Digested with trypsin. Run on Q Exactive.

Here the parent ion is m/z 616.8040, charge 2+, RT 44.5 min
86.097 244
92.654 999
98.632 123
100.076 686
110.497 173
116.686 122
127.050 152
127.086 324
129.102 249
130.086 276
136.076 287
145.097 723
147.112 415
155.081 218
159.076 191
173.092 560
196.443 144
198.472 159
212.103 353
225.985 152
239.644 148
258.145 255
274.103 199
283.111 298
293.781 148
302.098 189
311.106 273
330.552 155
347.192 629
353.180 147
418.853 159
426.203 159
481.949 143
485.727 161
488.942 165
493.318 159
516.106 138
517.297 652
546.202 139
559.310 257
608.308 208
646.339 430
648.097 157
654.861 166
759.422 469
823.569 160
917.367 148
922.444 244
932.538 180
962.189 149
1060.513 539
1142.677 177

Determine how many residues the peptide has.
A total of 12 residues.

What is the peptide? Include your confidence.
ATGDELEAVAEK (very high)

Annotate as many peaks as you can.
a2	145.10
y5	517.30
y3	347.19
b2	173.09
y10	1060.51
y7	759.42
y6	646.34
y1	147.11
b3-H2O	212.10
y1-NH3	130.09
y2-H2O	258.15
y1-H2O	129.10
imm(L/I)	86.10
b2-H2O	155.08
internal-TGD	274.10
internal-TG	159.08
internal-GDE	302.10

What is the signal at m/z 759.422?
m/z 759.422, ion y7, the last 7 residues (LEAVAEK), charge 1+.

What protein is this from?
Nascent polypeptide associated complex subunit alpha (ptges3b, A0A671VWV0), residues 204 to 215.

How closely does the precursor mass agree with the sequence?
The m/z calculates to 616.8039, so the error is +0.2 ppm.